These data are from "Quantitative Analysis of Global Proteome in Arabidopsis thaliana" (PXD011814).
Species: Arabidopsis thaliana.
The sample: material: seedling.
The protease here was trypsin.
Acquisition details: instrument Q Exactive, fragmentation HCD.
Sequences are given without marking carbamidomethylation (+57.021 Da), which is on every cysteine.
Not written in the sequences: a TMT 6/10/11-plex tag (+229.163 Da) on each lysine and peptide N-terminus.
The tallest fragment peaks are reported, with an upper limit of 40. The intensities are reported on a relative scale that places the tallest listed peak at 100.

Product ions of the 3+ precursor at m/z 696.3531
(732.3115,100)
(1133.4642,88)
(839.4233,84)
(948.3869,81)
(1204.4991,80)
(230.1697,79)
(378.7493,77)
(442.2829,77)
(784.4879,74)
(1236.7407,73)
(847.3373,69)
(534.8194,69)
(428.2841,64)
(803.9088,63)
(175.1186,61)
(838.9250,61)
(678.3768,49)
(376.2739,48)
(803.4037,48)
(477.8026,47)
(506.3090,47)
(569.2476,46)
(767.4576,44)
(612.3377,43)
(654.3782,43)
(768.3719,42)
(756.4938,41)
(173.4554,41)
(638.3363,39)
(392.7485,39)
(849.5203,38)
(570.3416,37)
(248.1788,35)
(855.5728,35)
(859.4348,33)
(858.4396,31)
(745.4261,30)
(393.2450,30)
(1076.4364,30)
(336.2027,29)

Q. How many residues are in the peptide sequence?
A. 17 residues long.

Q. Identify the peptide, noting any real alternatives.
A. RVEGLVAGGATDYSCFR [99%]

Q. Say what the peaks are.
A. y5+ at 732.3115, y10+ at 1133.4642, y7+ at 948.3869, y11+ at 1204.4991, tag ion at 230.1697, b6++ at 442.2829, b5+ at 784.4879, y6+ at 847.3373, b9++ at 534.8194, y1+ at 175.1186, b12++ at 678.3768, b7++ at 477.8026, b8++ at 506.3090, y4+ at 569.2476, b5-NH3+ at 767.4576, b4-NH3+ at 654.3782, a5+ at 756.4938, b5++ at 392.7485, b10++ at 570.3416, y9+ at 1076.4364, b4++ at 336.2027

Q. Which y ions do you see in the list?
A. y1, y4, y5, y6, y7, y9, y10 and y11.